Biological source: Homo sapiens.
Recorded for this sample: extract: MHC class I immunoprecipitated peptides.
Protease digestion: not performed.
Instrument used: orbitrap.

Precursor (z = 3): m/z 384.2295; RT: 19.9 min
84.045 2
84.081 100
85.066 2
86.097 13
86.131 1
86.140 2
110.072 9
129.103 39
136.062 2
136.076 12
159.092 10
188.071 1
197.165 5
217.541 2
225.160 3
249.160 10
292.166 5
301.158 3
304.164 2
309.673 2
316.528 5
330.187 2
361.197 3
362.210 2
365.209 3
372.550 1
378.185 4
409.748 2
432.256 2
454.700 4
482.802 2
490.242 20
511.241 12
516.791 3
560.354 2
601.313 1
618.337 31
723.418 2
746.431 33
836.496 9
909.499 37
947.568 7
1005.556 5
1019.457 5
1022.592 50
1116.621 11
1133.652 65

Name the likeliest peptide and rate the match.
1. KLYKKERW (secure, 99%)

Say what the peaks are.
84.045,immonium E-H2O
84.081,immonium K-NH3
86.097,immonium L/I
136.076,immonium Y
159.092,immonium W
225.160,b2-NH3+
292.166,YK internal
301.158,y4-NH3++
309.673,y4++
361.197,y2+
365.209,y5-NH3++
490.242,y3+
601.313,y4-NH3+
618.337,y4+
746.431,y5+
909.499,y6+
1005.556,y7-NH3+

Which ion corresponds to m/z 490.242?
m/z 490.242: y3+, the last 3 residues (ERW), charge 1+.

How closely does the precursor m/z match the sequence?
The deviation from the calculated m/z of 384.2292 is +0.7 ppm.

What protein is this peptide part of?
RAD50-interacting protein 1 (RINT1, Q6NUQ1), residues 623 to 630.

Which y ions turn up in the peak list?
y2, y3, y4, y5 and y6.